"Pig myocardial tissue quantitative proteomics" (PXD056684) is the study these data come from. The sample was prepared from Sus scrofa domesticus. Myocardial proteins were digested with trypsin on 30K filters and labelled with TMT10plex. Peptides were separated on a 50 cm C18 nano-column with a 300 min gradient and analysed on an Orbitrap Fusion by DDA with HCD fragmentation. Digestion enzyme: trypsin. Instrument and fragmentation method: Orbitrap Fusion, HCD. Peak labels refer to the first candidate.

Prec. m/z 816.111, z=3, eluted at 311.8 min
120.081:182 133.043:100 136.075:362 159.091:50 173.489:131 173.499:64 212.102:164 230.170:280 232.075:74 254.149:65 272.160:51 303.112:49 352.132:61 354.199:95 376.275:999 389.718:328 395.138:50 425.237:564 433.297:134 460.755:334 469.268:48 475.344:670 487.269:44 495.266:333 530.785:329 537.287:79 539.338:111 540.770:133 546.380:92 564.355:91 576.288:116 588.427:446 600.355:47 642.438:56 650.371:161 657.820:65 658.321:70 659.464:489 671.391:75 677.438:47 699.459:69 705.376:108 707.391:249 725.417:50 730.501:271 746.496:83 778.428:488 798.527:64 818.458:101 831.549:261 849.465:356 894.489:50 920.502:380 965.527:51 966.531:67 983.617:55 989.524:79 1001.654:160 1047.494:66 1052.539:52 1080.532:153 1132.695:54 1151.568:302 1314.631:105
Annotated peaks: y1 +K(+229.16) (376.275) | y2 +V (475.344) | y3 +L (588.427) | y4 +A (659.464) | y5 +A (730.501) | y6 +T (831.549) | y8 +GL (1001.654) | y9 +M (1132.695) | b3 +(+229.16)-SYG (537.287) | b4 +I (650.371) | b5 +G (707.391) | b6 +A (778.428) | b7 +A (849.465) | b8 +A (920.502) | b9 +C(+57.02) (1080.532) | b10 +A (1151.568) | b11 +Y (1314.631) | y4-NH3 (642.438) | a9 (1052.539) | internal-AC(+57.02) (232.075) | internal-GLT-H2O (254.149) | internal-GLT (272.160) | internal-AAC(+57.02) (303.112) | internal-YMG (352.132) | internal-C(+57.02)AY (395.138) | imm C(cam) (133.043) | imm Y (136.075) | tag ion (230.170)
Candidate peptides:
* (+229.16)-SYGIGAAAC(+57.02)AYMGLTAALVK(+229.16) - 99%
Mods: a TMT 6/10/11-plex tag on the N-terminus, carbamidomethylation on C9 and a TMT 6/10/11-plex tag on K20
Cleavages seen: 16 of 19
Source protein: NADH dehydrogenase [ubiquinone] 1 alpha subcomplex subunit 11 (NDUFA11, A0A8D1UWC0)
Location: 107-126
Precursor neutral mass: 2445.311 Da
Another precursor seems to contribute: (+229.16)-ITVVGVGQVGM(+15.99)AC(+57.02)AISILGK(+229.16) (3+), giving y2 (433.297) | y3 (546.380) | b5 (699.459) | y5 (746.496) | b6 (798.527)